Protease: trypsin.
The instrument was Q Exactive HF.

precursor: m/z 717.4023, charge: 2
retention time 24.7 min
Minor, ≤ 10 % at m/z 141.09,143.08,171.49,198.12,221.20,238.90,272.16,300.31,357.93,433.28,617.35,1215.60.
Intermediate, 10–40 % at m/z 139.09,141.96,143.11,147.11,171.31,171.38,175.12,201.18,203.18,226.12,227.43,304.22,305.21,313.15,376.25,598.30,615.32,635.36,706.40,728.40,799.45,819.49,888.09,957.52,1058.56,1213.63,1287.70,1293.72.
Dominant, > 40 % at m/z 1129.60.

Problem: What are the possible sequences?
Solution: (itraq8)-ATSAALPQSQR (near certain, 99%)

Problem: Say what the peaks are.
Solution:
- 175.12: y1
- 305.21: cleaved tag
- 313.15: internal PQS
- 376.25: b1
- 598.30: y5-NH3
- 615.32: y5
- 617.35: b4-H2O
- 635.36: b4
- 706.40: b5
- 728.40: y6
- 799.45: y7
- 819.49: b6
- 957.52: y9
- 1058.56: y10